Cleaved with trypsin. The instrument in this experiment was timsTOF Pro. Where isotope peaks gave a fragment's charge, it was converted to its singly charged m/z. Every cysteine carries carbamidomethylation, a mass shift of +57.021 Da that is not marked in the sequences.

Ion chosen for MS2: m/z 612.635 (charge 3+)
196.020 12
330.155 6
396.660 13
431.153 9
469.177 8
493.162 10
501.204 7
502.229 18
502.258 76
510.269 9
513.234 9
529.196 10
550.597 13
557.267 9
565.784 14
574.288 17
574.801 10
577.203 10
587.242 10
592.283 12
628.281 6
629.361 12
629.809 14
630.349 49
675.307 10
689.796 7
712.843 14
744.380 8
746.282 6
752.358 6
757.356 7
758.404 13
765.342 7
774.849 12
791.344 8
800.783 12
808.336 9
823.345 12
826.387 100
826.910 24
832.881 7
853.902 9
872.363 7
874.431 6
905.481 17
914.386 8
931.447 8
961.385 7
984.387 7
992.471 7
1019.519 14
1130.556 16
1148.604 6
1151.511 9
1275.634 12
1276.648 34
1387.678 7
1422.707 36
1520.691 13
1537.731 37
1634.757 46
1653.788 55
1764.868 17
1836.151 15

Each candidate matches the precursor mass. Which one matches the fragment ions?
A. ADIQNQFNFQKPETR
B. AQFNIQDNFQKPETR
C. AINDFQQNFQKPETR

The answer is AINDFQQNFQKPETR, option C. Totals of matched b and y ions: 7 for A, 8 for B and 12 for C.

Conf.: almost certain
Ion assignments: 502.258 is y4 | 510.269 is y8 2+ | 565.784 is y9-NH3 2+ | 574.288 is y9 2+ | 629.809 is y10-NH3 2+ | 630.349 is y5 | 758.404 is y6 | 826.387 is y13 2+ | 874.431 is y14-NH3 2+ | 905.481 is y7 | 914.386 is b8-NH3 | 1019.519 is y8 | 1130.556 is y9-NH3 | 1275.634 is y10 | 1422.707 is y11 | 1520.691 is y12-NH3 | 1537.731 is y12 | 1634.757 is y13-NH3 | 1764.868 is y14